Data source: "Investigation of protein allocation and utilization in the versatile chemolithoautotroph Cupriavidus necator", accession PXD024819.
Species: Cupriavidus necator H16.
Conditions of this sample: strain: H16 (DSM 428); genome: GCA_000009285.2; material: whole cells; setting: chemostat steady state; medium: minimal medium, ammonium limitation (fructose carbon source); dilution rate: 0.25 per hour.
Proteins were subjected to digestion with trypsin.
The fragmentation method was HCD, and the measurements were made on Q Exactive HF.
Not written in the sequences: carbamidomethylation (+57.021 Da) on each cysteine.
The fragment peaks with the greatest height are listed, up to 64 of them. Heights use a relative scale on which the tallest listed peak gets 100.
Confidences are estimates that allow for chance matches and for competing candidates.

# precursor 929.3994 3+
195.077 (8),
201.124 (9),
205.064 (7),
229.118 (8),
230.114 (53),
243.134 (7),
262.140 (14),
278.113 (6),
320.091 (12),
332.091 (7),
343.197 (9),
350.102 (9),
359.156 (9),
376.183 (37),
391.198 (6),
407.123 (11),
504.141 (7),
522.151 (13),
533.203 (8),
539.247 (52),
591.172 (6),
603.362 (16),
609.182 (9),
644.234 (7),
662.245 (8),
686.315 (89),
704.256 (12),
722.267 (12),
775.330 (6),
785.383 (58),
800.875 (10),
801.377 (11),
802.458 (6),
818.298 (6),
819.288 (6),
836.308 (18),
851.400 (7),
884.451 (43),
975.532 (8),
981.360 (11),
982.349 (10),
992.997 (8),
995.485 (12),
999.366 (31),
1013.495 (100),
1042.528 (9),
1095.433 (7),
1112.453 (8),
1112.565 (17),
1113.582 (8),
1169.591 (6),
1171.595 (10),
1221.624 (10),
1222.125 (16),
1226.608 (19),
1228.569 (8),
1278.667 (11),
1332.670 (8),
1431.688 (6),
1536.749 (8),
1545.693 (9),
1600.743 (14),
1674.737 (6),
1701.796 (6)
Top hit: DSM(ox)GDSLNYLEDGM(ox)NVEVVFYNDK
Conf.: 0.99
Chemical formula: C118H176N28O46S2
Calculated monoisotopic mass: 2785.1735 Da
Error: +1.0 ppm
Share of listed intensity explained: 71%
Bond coverage: 18 of 23
Protein: Elongation factor P (efp, Q0K8N9)
Position in protein: 95-118
Observed mass: 2785.176 Da
What each peak is: 201.124 int. SL, 205.064 int. M(ox)G, 229.118 int. VE, 243.134 int. LE, 262.140 y2, 278.113 int. NY, 320.091 int. M(ox)GD, 332.091 b3-H2O, 350.102 b3, 359.156 y3-NH3, 376.183 y3, 391.198 int. LNY, 407.123 b4, 504.141 b5-H2O, 522.151 b5, 539.247 y4, 591.172 b6-H2O, 609.182 b6, 686.315 y5, 704.256 b7-H2O, 722.267 b7, 785.383 y6, 818.298 b8-H2O, 819.288 b8-NH3, 836.308 b8, 884.451 y7, 981.360 b9-H2O, 982.349 b9-NH3, 995.485 y8-H2O, 999.366 b9, 1013.495 y8, 1095.433 b10-NH3, 1112.453 b10, 1112.565 y9, 1226.608 y10, 1545.693 y13, 1674.737 y14
Further peaks fit a co-eluting peptide: TQITGSIVAIVTPM(ox)HEDGSLDFPALR/3 at m/z 928.81, with 230.114 b2, 343.197 b3, 603.362 y5, 975.532 y9, 1600.743 y14, 1701.796 y15